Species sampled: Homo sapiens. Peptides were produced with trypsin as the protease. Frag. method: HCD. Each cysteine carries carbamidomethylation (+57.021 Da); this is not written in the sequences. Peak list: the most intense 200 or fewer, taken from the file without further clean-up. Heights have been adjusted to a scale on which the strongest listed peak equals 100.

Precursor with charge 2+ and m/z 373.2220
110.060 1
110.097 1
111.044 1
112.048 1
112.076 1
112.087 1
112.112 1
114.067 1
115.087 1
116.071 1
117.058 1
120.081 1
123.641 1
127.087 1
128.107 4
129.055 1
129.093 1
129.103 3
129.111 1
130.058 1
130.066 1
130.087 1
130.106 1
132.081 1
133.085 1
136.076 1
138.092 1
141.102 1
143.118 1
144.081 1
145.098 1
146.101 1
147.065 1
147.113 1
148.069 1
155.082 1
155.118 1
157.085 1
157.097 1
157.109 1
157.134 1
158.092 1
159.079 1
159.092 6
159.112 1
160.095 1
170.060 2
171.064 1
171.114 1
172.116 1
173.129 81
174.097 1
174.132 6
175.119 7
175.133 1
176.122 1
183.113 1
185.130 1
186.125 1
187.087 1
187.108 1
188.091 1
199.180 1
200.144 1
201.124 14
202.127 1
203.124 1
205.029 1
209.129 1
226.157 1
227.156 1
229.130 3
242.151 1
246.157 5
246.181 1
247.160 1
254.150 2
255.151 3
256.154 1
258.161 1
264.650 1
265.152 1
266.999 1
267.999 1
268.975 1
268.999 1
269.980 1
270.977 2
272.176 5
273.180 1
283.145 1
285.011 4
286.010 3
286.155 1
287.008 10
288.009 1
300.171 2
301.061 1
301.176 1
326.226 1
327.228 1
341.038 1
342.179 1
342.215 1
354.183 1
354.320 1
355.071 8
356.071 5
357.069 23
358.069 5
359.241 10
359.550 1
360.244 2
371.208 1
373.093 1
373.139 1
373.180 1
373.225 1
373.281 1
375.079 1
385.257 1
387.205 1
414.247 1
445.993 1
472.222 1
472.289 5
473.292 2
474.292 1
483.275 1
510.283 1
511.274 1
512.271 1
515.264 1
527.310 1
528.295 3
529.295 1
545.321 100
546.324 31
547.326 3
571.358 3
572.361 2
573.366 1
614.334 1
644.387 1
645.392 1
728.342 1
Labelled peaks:
y4+	545.321
a2+	173.129
y4+ isotope	546.324
b2+	201.124
y3+	359.241
y1+	175.119
immonium W	159.092
a2+ isotope	174.132
int. WI-CO	272.176
y2+	246.157
y4-NH3+	528.295
y4+ 2nd isotope	547.326
y2-NH3+	229.130
y3+ isotope	360.244
int. WI	300.171
y4-NH3++	264.650
b2+ isotope	202.127
y5+	644.387
y4-NH3+ isotope	529.295
b3+	387.205
y1-NH3+	158.092
b2-H2O+	183.113
int. VW	286.155
y3-NH3+	342.215
int. WIA	371.208
y5+ isotope	645.392
immonium W isotope	160.095
y4-NH3++ isotope	265.152
y4-H2O+	527.310
int. WI-CO isotope	273.180
int. WI isotope	301.176
y2+ isotope	247.160
precursor++	373.225
y1+ isotope	176.122
y1-H2O+	157.109
immonium R-NH3	112.087
int. IA	185.130
int. VW-CO	258.161
int. IA-CO	157.134
Leading candidate: TVWIAR, probability 99%
PTMs: none; Molecular formula: C35H56N10O8; Intensity explained: 72%; Protein: Serine/arginine-rich splicing factor 7 (SRSF7, Q16629); Location: 39-44; Taxon: Homo sapiens